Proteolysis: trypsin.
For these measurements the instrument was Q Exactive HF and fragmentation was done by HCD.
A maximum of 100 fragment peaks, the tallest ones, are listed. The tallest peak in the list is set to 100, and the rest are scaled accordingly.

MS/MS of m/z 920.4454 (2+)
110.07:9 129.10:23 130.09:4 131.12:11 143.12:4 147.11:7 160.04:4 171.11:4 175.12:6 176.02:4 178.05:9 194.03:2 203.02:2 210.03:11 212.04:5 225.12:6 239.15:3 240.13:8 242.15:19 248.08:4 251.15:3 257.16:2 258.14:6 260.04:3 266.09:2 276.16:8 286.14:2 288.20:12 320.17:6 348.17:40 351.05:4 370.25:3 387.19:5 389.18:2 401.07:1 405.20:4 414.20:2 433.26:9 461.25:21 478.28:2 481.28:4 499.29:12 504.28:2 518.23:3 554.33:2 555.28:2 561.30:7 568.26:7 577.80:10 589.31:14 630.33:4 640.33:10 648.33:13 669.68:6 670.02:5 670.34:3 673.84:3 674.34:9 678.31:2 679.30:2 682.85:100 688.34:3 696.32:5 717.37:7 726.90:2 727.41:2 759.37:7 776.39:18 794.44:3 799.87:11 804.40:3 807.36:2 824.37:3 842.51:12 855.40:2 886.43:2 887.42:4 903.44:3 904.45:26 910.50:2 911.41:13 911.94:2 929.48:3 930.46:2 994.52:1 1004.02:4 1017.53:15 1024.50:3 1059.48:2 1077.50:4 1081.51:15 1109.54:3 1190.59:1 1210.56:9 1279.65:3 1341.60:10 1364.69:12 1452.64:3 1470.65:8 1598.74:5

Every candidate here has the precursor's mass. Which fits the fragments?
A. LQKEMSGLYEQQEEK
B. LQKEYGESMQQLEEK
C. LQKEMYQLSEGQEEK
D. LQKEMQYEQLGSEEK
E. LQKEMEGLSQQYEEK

Option E: LQKEMEGLSQQYEEK.

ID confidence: secure
Annotated peaks:
m/z 129.10: y1-H2O
m/z 242.15: b2
m/z 1081.51: y9
m/z 911.41: y7
m/z 499.29: b4
m/z 799.87: y13^2
m/z 1341.60: y11
m/z 1210.56: y10
m/z 1470.65: y12
m/z 276.16: y2
m/z 147.11: y1
m/z 568.26: y4
m/z 759.37: b6
m/z 258.14: y2-H2O
m/z 225.12: b2-NH3
m/z 696.32: y5
m/z 387.19: y3-H2O
m/z 1598.74: y13
m/z 630.33: b5
m/z 130.09: y1-NH3
m/z 405.20: y3
m/z 481.28: b4-H2O
m/z 824.37: y6
m/z 1024.50: y8
m/z 518.23: int KEME
m/z 929.48: b8
m/z 370.25: b3
m/z 1452.64: y12-H2O
m/z 389.18: int KEM
m/z 679.30: y5-NH3
m/z 911.94: precursor-NH3^2
m/z 678.31: y5-H2O
m/z 807.36: y6-NH3